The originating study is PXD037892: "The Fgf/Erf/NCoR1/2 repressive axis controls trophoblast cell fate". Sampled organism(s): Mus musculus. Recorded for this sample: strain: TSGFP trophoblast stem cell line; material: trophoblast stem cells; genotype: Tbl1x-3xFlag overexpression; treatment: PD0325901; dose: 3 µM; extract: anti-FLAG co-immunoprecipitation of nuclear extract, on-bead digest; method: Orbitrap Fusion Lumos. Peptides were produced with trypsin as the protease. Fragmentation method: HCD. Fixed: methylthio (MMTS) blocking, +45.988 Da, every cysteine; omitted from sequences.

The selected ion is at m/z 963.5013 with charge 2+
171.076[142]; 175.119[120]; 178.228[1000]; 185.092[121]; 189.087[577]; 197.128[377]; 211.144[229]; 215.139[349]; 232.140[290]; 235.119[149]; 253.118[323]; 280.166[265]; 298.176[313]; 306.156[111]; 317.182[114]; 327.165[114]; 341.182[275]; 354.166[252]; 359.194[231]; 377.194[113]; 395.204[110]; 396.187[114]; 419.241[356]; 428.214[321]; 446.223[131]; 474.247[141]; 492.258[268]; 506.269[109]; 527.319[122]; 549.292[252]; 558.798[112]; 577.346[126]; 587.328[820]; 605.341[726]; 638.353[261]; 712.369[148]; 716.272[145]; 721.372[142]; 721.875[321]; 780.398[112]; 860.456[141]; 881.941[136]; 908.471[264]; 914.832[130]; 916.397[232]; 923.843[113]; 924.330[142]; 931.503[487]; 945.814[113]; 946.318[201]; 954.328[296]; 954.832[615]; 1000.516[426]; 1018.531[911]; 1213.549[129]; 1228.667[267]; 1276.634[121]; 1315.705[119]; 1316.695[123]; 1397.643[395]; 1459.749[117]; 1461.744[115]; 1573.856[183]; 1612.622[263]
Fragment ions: 211.144: b2+, 253.118: y2+, 280.166: internal SPL-H2O, 298.176: internal SPL, 306.156: internal PHA, 327.165: internal PSAA, 354.166: y3+, 359.194: internal SGLT, 395.204: internal HASV, 419.241: b4+, 492.258: internal PHASV, 506.269: b5+, 549.292: b12-H2O++, 577.346: a6+, 587.328: b6-H2O+, 605.341: b6+, 721.372: b16-H2O++, 860.456: b9+, 908.471: y9+, 931.503: b10+, 1000.516: b11-H2O+, 1018.531: b11+, 1228.667: b13+, 1315.705: b14+, 1459.749: b16+
Peptide: LPHASVPSAASPLSSGLTSF
Estimated confidence: 0.99
Could also be: -
Mods: none | Formula: C86H136N22O28 | Mass error: -0.7 ppm | Bond coverage: 12 of 19 | Organism: Mus musculus | Neutral mass: 1924.988 Da | Cleavage: one end was not made by the enzyme | Residues the ladder does not order: L1-P2, H3-A4, P7-A9, P12-L13, S15-G16, S19-F20